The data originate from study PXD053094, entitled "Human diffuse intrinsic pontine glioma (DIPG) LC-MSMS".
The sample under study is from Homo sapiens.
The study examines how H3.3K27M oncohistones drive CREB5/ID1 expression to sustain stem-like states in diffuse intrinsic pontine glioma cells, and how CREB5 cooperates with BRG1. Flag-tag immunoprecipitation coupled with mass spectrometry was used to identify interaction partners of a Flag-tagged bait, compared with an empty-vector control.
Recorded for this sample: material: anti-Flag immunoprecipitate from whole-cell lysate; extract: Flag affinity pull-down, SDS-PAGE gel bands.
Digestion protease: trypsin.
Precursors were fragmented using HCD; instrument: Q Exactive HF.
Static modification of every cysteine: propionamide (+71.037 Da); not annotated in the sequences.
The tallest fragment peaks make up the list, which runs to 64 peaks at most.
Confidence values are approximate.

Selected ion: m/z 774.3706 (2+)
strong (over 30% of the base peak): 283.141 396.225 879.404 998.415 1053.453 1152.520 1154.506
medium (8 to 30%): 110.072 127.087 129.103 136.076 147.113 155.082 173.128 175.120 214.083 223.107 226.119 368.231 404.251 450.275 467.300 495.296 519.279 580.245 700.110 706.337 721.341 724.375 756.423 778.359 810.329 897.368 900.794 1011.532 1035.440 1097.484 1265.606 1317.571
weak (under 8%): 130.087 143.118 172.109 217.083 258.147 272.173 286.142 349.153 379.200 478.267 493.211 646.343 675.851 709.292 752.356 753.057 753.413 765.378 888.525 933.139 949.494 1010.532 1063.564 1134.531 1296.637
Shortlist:
  GPQLVCTGSDDGTVK, 99%
Chemical formula: C63H106N18O25S | Calculated mass: 1546.7297 Da | Precursor mass error: -2.0 ppm | Bond coverage: 10 of 14 | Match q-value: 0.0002 | Protein match: U5 small nuclear ribonucleoprotein 40 kDa protein (SNRNP40, Q96DI7) | Organism: Homo sapiens | Order not fixed by the main ion series: G1-P2, S9-D10, G12-V14
Annotated peaks: a2 (127.087), y1-18 (129.103), y1-17 (130.087), y1 (147.113), b2 (155.082), int. PQ (226.119), int. GTV (258.147), b3 (283.141), a4 (368.231), b4-17 (379.200), b4 (396.225), y4 (404.251), a5 (467.300), b5-17 (478.267), b5 (495.296), y5 (519.279), y7 (721.341), parent-18(2+) (765.378), y8 (778.359), y9 (879.404), y10-18 (1035.440), y10 (1053.453), y11 (1152.520), y12 (1265.606)